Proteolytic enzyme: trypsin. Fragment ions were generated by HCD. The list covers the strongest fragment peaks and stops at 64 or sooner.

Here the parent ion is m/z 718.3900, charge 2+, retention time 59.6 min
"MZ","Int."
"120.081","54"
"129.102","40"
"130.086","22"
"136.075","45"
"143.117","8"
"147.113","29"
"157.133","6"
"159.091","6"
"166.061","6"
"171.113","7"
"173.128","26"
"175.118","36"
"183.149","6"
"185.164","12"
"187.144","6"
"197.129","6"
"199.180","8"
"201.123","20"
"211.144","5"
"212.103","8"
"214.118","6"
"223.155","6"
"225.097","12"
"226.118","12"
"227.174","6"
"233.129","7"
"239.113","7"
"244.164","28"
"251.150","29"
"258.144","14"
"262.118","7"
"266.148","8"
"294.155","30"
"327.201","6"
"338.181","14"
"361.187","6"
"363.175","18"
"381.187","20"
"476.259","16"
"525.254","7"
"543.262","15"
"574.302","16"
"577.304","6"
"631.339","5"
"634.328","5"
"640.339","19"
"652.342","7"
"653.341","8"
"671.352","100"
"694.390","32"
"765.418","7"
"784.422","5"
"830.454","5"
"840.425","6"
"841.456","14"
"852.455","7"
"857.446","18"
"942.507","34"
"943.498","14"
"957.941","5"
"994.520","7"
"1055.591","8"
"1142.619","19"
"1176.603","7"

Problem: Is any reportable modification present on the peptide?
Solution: Yes. To be listed: carbamylation on the N-terminus.

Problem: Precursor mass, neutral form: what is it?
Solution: 1434.765 Da, i.e. (m/z − 1.00728) × 2.

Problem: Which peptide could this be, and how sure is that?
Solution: [+43.0058]-IHSITGLPPAMQK
ID confidence: high, 99%
Other possibilities: none

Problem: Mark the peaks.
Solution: 129.102 = a1 | 130.086 = y1-NH3 | 143.117 = internal GL-CO | 147.113 = y1 | 171.113 = internal GL | 173.128 = internal SI-CO | 183.149 = internal LP-CO | 201.123 = internal SI | 211.144 = internal LP | 225.097 = internal HS | 258.144 = y2-NH3 | 266.148 = internal PPA | 294.155 = b2 | 338.181 = internal HSI | 363.175 = b3-H2O | 381.187 = b3 | 476.259 = b4-H2O | 574.302 = y5 | 577.304 = b5-H2O | 631.339 = y12-H2O²⁺ | 634.328 = b6-H2O | 640.339 = y12²⁺ | 652.342 = b6 | 671.352 = y6 | 765.418 = b7 | 841.456 = y8 | 942.507 = y9 | 1055.591 = y10 | 1142.619 = y11

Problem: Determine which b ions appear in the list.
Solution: b2, b3, b6 and b7.

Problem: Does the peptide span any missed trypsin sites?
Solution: None.

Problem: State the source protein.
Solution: Ubiquitin domain-containing protein UBFD1 (UBFD1, O14562), residues 114 to 126.

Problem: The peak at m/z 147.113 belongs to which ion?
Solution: For m/z 147.113, the assignment is y1: the last residue (K), charge 1+.